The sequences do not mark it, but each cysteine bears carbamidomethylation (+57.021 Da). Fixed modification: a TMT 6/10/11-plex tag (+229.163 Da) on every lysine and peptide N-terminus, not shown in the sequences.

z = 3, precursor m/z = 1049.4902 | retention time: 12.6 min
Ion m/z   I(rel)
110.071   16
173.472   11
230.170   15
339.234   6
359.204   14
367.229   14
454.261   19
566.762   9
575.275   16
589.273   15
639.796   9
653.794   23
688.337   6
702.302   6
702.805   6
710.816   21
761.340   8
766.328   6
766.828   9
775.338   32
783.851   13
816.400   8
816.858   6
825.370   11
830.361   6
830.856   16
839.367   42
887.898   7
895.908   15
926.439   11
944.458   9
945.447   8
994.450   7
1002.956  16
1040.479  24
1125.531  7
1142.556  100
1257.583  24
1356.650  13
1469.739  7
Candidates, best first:
1. HSPCSQNHENEQLVDPTQQSNQPSR (0.99)
Formula: C124[13C]4H201N42[15N]O48S | Error: +1.7 ppm | Intensity explained: 85% | Bonds covered: 16 of 24 | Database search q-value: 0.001 | Protein match: Major facilitator superfamily (MFS) profile domain-containing protein (CTHT_0011830, G0S0Z9) | Location: 236-260 | Species: Chaetomium thermophilum | Neutral mass: 3145.449 Da
Matched peaks: 110.071: H immonium; 230.170: cleaved tag; 339.234: a1; 359.204: y3; 367.229: b1; 454.261: b2; 589.273: b8 2+; 653.794: b9 2+; 688.337: y6; 702.302: b10-NH3 2+; 702.805: b10-NH3 2+ isotope; 710.816: b10 2+; 766.328: b11-H2O 2+; 766.828: b11-NH3 2+; 775.338: b11 2+; 816.400: y7; 830.361: b12-H2O 2+; 830.856: b12-NH3 2+; 839.367: b12 2+; 895.908: b13 2+; 926.439: b6; 944.458: y8; 945.447: b14 2+; 994.450: b15-NH3 2+; 1002.956: b15 2+; 1040.479: b7; 1125.531: y10-NH3; 1142.556: y10; 1257.583: y11; 1356.650: y12; 1469.739: y13

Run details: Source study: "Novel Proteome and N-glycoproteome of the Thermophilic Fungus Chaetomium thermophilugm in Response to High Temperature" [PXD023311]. Sample from Thermochaetoides thermophila. Cleavage enzyme: trypsin. Note that the data were acquired on Q Exactive Plus with HCD fragmentation.